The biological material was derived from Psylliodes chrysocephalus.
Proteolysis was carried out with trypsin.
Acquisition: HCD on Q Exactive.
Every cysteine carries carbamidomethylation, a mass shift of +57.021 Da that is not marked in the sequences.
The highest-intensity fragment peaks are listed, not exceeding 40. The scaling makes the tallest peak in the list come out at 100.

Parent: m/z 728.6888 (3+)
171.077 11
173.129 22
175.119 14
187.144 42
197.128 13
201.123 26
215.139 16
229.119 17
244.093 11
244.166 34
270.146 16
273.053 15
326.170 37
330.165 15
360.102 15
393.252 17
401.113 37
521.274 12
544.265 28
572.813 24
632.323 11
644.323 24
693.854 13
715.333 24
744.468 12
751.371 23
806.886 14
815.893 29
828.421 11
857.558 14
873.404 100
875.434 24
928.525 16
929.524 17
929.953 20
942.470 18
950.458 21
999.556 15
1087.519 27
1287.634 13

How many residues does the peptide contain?
A total of 19 residues.

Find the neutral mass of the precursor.
Neutral mass: 2183.045 Da; formula: (m/z − 1.00728) × 3.

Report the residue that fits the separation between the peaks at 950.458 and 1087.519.
With a residue mass of 137.059, histidine (H) matches the gap of 137.061.

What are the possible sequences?
#1 [-17.0265]-QLTLDEDVSLHDSNICTLK (prob. 0.99)

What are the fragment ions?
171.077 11 ?
173.129 22 internal-SL-CO
175.119 14 ?
187.144 42 internal-LT-CO
197.128 13 a2
201.123 26 internal-SL
215.139 16 internal-LT
229.119 17 internal-LD
244.093 11 ?
244.166 34 ?
270.146 16 ?
273.053 15 ?
326.170 37 b3
330.165 15 internal-TLD
360.102 15 internal-DED
393.252 17 ?
401.113 37 ?
521.274 12 y4
544.265 28 y9++
572.813 24 ?
632.323 11 ?
644.323 24 y11++
693.854 13 y12++
715.333 24 ?
744.468 12 ?
751.371 23 y13++
806.886 14 y14-H2O++
815.893 29 y14++
828.421 11 ?
857.558 14 ?
873.404 100 y15++
875.434 24 ?
928.525 16 ?
929.524 17 ?
929.953 20 y16++
942.470 18 ?
950.458 21 y8
999.556 15 ?
1087.519 27 y9
1287.634 13 y11

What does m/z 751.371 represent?
The ion at m/z 751.371 is y13++, corresponding to the last 13 residues (DVSLHDSNICTLK), charge 2+.

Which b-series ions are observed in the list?
b3.